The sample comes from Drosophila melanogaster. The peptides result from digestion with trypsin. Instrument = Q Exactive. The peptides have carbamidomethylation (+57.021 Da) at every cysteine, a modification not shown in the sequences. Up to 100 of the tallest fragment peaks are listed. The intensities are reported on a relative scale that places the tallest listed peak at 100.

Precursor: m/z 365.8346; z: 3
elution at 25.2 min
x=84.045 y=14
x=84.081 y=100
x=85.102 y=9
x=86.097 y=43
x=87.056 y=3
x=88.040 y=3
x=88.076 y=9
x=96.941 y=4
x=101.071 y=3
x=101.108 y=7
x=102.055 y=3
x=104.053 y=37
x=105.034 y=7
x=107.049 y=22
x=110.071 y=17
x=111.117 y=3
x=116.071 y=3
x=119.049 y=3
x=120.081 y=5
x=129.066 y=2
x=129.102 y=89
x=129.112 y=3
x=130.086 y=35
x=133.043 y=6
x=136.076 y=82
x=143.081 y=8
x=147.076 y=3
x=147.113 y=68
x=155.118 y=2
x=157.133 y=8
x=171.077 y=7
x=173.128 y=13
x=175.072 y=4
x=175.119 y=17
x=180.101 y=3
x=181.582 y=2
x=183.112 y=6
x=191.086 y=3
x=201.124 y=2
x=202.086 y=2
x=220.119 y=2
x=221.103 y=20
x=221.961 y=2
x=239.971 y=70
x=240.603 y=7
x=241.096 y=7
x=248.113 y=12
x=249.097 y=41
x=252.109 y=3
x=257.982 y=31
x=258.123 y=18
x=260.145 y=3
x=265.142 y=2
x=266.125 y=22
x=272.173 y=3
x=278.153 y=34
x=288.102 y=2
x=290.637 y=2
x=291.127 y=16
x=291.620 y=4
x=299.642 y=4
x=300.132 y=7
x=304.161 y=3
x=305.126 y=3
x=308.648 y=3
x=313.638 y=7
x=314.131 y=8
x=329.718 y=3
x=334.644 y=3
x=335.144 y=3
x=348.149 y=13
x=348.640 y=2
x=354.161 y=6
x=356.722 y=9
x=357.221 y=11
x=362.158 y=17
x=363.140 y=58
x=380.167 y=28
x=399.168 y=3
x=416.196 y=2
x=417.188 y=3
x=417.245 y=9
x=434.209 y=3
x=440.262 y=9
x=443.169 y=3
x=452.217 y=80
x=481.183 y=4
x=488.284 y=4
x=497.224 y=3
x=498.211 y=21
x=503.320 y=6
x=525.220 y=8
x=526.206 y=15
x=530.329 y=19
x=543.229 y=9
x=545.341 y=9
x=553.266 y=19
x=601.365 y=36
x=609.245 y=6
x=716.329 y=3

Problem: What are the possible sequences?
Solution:
  QHNYTSSMK (prob. 0.99)

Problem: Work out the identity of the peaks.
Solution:
84.045  immonium Q-NH3
84.081  immonium K-NH3
87.056  immonium N
101.071  a_1
101.108  immonium K
104.053  immonium M
110.071  immonium H
129.102  y_1-H2O
130.086  y_1-NH3
136.076  immonium Y
147.076  internal SS-CO
147.113  y_1
175.072  internal SS
181.582  b_3-H2O++
248.113  b_2-H2O
249.097  b_2-NH3
252.109  internal HN
260.145  y_2-H2O
266.125  b_2
278.153  y_2
313.638  b_5-H2O++
314.131  b_5-NH3++
362.158  b_3-H2O
363.140  b_3-NH3
380.167  b_3
434.209  y_4-H2O
452.217  y_4
525.220  b_4-H2O
526.206  b_4-NH3
543.229  b_4
553.266  y_5
716.329  y_6

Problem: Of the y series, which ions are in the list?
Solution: y1, y2, y4, y5 and y6.